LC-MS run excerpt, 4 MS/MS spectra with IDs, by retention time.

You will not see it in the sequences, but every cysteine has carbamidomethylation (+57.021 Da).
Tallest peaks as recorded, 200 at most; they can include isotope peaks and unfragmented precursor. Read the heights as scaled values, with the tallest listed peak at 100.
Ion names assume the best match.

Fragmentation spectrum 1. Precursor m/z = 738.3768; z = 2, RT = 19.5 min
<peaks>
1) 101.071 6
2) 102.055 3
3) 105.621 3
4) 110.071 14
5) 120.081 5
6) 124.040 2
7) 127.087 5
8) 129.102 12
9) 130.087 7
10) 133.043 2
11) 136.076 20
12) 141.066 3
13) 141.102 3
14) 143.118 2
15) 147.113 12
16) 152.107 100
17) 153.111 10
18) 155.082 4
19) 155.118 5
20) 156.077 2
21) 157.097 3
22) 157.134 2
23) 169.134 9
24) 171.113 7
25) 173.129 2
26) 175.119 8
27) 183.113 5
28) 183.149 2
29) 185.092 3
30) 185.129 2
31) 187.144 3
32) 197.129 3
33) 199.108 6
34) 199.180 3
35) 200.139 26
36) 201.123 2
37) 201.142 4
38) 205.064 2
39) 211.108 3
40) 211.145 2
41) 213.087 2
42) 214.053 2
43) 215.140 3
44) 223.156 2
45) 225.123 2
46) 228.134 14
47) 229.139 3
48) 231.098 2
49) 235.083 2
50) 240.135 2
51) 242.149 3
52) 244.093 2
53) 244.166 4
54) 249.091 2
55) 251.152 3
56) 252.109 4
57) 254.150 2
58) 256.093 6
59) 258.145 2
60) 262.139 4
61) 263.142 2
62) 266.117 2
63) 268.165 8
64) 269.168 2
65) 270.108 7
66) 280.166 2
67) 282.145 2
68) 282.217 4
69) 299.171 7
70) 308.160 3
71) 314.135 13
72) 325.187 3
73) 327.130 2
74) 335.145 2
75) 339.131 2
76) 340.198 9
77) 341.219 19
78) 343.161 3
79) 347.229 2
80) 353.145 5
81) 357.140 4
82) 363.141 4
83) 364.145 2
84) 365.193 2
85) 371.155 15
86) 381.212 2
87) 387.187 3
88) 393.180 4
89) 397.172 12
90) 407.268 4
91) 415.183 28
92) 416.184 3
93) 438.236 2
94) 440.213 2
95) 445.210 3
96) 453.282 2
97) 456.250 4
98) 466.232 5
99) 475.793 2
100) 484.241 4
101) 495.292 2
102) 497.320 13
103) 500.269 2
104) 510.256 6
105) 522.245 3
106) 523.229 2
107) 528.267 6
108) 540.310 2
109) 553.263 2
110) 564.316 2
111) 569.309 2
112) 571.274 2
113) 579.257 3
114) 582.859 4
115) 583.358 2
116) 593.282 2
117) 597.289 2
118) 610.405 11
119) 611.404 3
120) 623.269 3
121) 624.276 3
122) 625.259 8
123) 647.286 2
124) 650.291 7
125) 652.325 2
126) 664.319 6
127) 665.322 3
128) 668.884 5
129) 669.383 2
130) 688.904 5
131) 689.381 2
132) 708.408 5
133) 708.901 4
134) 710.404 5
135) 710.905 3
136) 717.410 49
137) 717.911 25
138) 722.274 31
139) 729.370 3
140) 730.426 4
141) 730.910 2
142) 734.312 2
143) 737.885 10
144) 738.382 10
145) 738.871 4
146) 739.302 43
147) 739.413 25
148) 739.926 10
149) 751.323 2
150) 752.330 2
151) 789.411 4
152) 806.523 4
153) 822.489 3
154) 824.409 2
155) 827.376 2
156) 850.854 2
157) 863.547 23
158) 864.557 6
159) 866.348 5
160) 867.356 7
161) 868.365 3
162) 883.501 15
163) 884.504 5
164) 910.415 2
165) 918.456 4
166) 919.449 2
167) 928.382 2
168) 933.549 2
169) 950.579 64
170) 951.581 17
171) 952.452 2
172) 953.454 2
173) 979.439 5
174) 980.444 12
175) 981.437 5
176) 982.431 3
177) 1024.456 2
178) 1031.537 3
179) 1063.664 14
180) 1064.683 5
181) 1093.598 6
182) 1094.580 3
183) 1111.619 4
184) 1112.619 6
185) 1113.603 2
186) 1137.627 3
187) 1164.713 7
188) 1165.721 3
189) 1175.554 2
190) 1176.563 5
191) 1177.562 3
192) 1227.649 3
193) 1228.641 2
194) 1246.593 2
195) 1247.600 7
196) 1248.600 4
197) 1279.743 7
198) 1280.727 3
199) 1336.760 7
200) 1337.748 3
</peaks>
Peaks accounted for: 102.055 = imm(E) | 129.102 = y1-18 | 130.087 = y1-17 | 147.113 = y1 | 185.092 = b2-64 | 249.091 = b2 | 347.229 = y3 | 381.212 = b3-64 | 445.210 = b3 | 729.370 = prec-18^2 | 789.411 = y8 | 918.456 = y9 | 1031.537 = y10 | 1227.649 = y11
Peptide: TM(+15.99)K(+68.03)LEGGNDVSLK
Assignment confidence: highly likely
Modifications: oxidation on M2 and crotonylation on K3; Measured neutral mass: 1474.739 Da

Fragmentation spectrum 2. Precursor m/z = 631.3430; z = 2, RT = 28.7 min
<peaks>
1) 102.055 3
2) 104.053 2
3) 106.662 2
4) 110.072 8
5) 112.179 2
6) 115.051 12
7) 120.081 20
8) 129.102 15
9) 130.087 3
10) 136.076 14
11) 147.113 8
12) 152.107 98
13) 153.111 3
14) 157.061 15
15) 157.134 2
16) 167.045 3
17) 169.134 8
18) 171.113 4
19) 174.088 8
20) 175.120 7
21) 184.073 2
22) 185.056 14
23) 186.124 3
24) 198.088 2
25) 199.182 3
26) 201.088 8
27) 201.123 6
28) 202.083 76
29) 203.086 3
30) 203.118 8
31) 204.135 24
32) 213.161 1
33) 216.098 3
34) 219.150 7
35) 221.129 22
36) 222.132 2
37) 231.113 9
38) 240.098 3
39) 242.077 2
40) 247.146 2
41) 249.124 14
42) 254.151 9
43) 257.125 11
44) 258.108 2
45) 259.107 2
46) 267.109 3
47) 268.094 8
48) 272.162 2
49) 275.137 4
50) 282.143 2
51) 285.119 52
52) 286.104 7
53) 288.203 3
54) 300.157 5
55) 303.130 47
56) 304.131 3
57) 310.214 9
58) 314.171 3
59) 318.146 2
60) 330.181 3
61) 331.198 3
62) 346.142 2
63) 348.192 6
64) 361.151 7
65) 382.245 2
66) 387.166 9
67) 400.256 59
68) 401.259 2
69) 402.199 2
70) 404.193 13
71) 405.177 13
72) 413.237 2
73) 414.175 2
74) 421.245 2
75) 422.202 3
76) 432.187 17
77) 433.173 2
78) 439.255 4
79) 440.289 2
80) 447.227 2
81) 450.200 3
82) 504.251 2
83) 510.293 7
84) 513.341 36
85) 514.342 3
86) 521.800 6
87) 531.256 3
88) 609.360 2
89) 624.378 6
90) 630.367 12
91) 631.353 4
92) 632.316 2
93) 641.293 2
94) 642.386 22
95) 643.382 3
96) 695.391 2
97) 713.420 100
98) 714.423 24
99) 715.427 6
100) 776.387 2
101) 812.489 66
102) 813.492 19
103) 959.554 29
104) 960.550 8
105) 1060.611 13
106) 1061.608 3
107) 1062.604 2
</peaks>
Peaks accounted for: 102.055 = imm(E) | 120.081 = imm(F) | 129.102 = y1-18 | 130.087 = y1-17 | 147.113 = y1 | 171.113 = int VA | 174.088 = a2 | 184.073 = b2-18 | 185.056 = b2-17 | 186.124 = y2-18 | 198.088 = int NT-18 | 201.088 = int AE | 202.083 = b2 | 203.086 = b2 M+1 | 204.135 = y2 | 216.098 = int NT | 219.150 = int FV-28 | 221.129 = int TF-28 | 222.132 = int TF-28 M+1 | 231.113 = int TF-18 | 247.146 = int FV | 249.124 = int TF | 254.151 = int K(+68.03)G | 275.137 = a3 | 285.119 = b3-18 | 286.104 = b3-17 | 300.157 = int VAE | 303.130 = b3 | 304.131 = b3 M+1 | 310.214 = int LK(+68.03) | 314.171 = int AEL | 330.181 = int TFV-18 | 348.192 = int TFV | 382.245 = y3-18 | 400.256 = y3 | 401.259 = y3 M+1 | 421.245 = int ELK(+68.03)-18 | 422.202 = a4 | 432.187 = b4-18 | 433.173 = b4-17 | 439.255 = int ELK(+68.03) | 447.227 = int FVAE | 450.200 = b4 | 510.293 = int AELK(+68.03) | 513.341 = y4 | 514.342 = y4 M+1 | 521.800 = y9-18^2 | 531.256 = b5-18 | 624.378 = y5-18 | 642.386 = y5 | 713.420 = y6 | 714.423 = y6 M+1 | 715.427 = y6 M+2 | 812.489 = y7 | 813.492 = y7 M+1 | 959.554 = y8 | 960.550 = y8 M+1 | 1060.611 = y9 | 1061.608 = y9 M+1 | 1062.604 = y9 M+2
Peptide: SNTFVAELK(+68.03)GK
Assignment confidence: almost certain
Modifications: crotonylation on K9; Measured neutral mass: 1260.671 Da

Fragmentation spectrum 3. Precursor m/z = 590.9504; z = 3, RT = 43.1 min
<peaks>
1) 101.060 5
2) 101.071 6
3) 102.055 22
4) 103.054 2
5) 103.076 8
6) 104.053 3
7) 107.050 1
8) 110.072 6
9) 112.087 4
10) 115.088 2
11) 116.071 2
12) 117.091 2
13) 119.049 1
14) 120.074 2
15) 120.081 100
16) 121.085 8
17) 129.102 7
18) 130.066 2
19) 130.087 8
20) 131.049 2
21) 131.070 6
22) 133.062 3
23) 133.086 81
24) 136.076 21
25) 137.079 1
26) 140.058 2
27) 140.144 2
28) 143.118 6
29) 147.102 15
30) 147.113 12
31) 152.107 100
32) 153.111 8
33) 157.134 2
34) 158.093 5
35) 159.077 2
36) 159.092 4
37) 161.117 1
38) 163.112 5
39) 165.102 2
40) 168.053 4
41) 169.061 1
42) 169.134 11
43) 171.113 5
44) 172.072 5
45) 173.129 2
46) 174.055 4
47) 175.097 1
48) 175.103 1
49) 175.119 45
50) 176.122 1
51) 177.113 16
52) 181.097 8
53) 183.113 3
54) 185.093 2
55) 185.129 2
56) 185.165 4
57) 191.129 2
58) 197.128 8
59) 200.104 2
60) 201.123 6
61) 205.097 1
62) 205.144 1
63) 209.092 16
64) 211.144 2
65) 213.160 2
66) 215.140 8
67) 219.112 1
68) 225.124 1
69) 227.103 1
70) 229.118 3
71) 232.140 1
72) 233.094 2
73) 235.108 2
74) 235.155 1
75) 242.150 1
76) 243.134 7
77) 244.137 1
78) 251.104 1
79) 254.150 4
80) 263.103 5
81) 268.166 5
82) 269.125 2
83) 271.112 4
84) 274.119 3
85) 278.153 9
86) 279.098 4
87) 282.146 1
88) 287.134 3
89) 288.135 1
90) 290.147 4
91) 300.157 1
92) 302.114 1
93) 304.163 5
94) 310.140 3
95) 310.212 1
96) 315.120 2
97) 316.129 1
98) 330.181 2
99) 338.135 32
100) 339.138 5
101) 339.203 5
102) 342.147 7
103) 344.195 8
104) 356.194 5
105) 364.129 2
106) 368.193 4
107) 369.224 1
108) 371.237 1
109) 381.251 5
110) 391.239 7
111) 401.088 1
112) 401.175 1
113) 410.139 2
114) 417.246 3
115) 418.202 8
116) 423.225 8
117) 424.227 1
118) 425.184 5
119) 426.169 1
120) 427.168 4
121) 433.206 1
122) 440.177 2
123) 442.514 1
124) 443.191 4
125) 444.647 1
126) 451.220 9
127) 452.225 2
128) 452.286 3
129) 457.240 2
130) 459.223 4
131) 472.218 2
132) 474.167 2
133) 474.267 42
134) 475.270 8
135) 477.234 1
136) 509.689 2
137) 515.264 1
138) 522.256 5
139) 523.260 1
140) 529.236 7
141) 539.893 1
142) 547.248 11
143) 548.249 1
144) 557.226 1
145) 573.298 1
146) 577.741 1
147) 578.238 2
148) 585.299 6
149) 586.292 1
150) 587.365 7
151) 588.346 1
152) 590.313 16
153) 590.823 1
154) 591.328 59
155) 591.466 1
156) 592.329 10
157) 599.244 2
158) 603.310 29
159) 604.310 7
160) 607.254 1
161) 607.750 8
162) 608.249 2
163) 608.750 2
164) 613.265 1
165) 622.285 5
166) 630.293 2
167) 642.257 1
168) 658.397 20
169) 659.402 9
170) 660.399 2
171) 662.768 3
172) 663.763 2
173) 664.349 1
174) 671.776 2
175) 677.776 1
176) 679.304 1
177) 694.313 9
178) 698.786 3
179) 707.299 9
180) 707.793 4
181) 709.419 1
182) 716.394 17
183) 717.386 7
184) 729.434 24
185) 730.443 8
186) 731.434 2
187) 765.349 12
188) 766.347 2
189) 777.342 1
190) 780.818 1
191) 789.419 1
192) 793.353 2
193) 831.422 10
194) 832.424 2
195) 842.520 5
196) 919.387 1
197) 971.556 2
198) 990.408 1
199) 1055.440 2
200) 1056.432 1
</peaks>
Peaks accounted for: 102.055 = imm(E) | 112.087 = imm(R-17) | 120.081 = imm(F) | 121.085 = imm(F) M+1 | 136.076 = imm(Y) | 137.079 = imm(Y) M+1 | 158.093 = y1-17 | 175.119 = y1 | 176.122 = y1 M+1 | 251.104 = a2 | 279.098 = b2 | 282.146 = int LEG-18 | 287.134 = y2-17 | 288.135 = y2-17 M+1 | 300.157 = int LEG | 304.163 = y2 | 368.193 = int K(+68.03)GN | 417.246 = y3 | 426.169 = b3 | 457.240 = y4-17 | 459.223 = int DFK(+68.03) | 474.267 = y4 | 475.270 = y4 M+1 | 515.264 = int FK(+68.03)GN | 585.299 = y5-18 | 603.310 = y5 | 604.310 = y5 M+1 | 622.285 = b4 | 679.304 = b5 | 716.394 = y6 | 793.353 = b6 | 831.422 = y7 | 832.424 = y7 M+1 | 1055.440 = b8
Peptide: YDFK(+68.03)GNFDLEGLER
Assignment confidence: almost certain
Modifications: crotonylation on K4; Measured neutral mass: 1769.829 Da

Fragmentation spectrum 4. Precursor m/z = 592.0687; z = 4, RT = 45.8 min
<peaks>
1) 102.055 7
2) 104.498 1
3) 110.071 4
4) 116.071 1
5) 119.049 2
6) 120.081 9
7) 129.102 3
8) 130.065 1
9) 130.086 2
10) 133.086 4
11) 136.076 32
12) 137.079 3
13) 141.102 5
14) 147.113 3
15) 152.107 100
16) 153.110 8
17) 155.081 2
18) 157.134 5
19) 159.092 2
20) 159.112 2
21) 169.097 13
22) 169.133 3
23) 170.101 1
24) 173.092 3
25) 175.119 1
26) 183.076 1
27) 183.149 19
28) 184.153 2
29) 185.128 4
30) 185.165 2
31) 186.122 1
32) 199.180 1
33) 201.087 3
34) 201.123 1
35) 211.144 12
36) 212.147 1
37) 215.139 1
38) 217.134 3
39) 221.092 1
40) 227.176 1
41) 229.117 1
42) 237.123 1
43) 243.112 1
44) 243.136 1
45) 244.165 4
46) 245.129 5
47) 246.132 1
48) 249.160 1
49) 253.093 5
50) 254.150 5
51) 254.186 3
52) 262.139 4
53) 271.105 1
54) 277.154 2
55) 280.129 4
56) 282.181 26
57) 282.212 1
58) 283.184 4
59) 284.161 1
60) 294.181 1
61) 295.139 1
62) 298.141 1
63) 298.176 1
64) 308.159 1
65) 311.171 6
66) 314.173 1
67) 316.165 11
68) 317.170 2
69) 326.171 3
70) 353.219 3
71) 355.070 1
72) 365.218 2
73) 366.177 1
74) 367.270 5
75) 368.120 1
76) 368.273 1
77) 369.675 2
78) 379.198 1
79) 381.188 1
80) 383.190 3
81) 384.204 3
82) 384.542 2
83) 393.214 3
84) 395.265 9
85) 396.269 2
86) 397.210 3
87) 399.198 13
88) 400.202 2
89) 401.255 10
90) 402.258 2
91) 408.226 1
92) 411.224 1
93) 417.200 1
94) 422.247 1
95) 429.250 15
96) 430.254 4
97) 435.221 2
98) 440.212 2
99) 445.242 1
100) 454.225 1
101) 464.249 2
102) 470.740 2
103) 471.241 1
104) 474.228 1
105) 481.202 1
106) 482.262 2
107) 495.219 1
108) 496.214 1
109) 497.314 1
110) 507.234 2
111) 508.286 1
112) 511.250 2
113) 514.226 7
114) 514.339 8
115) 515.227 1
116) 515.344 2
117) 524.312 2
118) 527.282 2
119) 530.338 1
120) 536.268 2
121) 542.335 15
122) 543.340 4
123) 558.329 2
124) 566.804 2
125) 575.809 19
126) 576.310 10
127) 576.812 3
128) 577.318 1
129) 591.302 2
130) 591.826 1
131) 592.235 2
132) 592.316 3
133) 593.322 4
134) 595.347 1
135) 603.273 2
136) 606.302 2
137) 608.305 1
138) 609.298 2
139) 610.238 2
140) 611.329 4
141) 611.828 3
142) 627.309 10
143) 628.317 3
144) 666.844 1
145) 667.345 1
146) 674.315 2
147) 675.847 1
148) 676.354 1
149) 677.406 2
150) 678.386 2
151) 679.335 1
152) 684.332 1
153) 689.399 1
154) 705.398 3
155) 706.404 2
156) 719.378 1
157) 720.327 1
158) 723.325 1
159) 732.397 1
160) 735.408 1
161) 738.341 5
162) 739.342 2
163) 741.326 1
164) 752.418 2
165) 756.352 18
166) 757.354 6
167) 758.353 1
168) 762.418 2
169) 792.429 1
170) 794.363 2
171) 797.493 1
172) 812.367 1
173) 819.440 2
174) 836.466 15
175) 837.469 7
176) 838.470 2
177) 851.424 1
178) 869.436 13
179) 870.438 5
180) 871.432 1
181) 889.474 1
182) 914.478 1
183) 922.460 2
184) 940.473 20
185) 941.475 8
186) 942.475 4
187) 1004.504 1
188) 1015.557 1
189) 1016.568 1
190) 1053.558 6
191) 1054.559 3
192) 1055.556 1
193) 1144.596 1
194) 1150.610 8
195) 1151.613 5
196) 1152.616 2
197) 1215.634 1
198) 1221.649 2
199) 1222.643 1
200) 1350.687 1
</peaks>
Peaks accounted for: 102.055 = imm(E) | 110.071 = imm(H) | 120.081 = imm(F) | 129.102 = y1-18 | 130.086 = y1-17 | 136.076 = imm(Y) | 137.079 = imm(Y) M+1 | 141.102 = int PA-28 | 147.113 = y1 | 157.134 = int AI-28 | 169.097 = int PA | 170.101 = int PA M+1 | 173.092 = int EA-28 | 183.076 = int EA-18 | 183.149 = int PL-28 | 184.153 = int PL-28 M+1 | 185.128 = int AI | 199.180 = int II-28 | 201.087 = int EA | 201.123 = int LD-28 | 211.144 = int PL | 212.147 = int PL M+1 | 217.134 = a2 | 221.092 = int YG | 227.176 = int II | 229.117 = int LD | 245.129 = b2 | 246.132 = b2 M+1 | 249.160 = int IY-28 | 253.093 = int DH | 254.150 = int GK(+68.03) | 262.139 = y2 | 277.154 = int IY | 280.129 = int EAP-18 | 282.181 = int PAI | 283.184 = int PAI M+1 | 298.141 = int EAP | 298.176 = int K(+68.03)E-28 | 308.159 = int K(+68.03)E-18 | 311.171 = int GGK(+68.03) | 314.173 = int AIE | 316.165 = b3 | 317.170 = b3 M+1 | 326.171 = int K(+68.03)E | 353.219 = int APLA | 366.177 = int LDH | 368.120 = int DHD | 369.675 = y6-18^2 | 379.198 = int K(+68.03)EA-18 | 381.188 = y3-18 | 383.190 = int GK(+68.03)E | 384.204 = y10^3 | 384.542 = y10^3 M+1 | 395.265 = int PAII | 396.269 = int PAII M+1 | 397.210 = int K(+68.03)EA | 399.198 = y3 | 400.202 = y3 M+1 | 401.255 = a4 | 402.258 = a4 M+1 | 411.224 = int EAPL | 429.250 = b4 | 430.254 = b4 M+1 | 435.221 = y7^2 | 440.212 = int GGK(+68.03)E | 470.740 = y8^2 | 471.241 = int IELD | 481.202 = int LDHD | 495.219 = int ELDH | 496.214 = y4-18 | 508.286 = b9^2 | 514.226 = y4 | 514.339 = a5 | 515.227 = y4 M+1 | 515.344 = a5 M+1 | 527.282 = y9^2 | 542.335 = b5 | 543.340 = b5 M+1 | 558.329 = int PAIIY | 566.804 = y10-18^2 | 575.809 = y10^2 | 576.310 = y10^2 M+1 | 576.812 = y10^2 M+2 | 577.318 = y10^2 M+3 | 609.298 = y5-18 | 611.329 = y11^2 | 611.828 = y11^2 M+1 | 627.309 = y5 | 628.317 = y5 M+1 | 666.844 = y12-18^2 | 667.345 = y12-18^2 M+1 | 675.847 = y12^2 | 676.354 = y12^2 M+1 | 677.406 = a6 | 705.398 = b6 | 706.404 = b6 M+1 | 738.341 = y6-18 | 739.342 = y6-18 M+1 | 756.352 = y6 | 757.354 = y6 M+1 | 758.353 = y6 M+2 | 762.418 = b7 | 819.440 = b8 | 851.424 = y7-18 | 869.436 = y7 | 870.438 = y7 M+1 | 922.460 = y8-18 | 940.473 = y8 | 941.475 = y8 M+1 | 942.475 = y8 M+2 | 1015.557 = b9 | 1016.568 = b9 M+1 | 1053.558 = y9 | 1054.559 = y9 M+1 | 1055.556 = y9 M+2 | 1144.596 = b10 | 1150.610 = y10 | 1151.613 = y10 M+1 | 1152.616 = y10 M+2 | 1215.634 = b11 | 1221.649 = y11 | 1222.643 = y11 M+1 | 1350.687 = y12
Peptide: FPAIIYGGK(+68.03)EAPLAIELDHDK
Assignment confidence: almost certain
Modifications: crotonylation on K9; Measured neutral mass: 2364.246 Da

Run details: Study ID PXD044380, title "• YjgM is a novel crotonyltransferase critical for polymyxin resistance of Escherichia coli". Taxon: Escherichia coli. Conditions of this sample: material: whole-cell protein; genotype: wild type; extract: crotonyl-lysine peptide enrichment. Protease for the digest: trypsin. Instrument used: Q Exactive. Fragmentation used: HCD.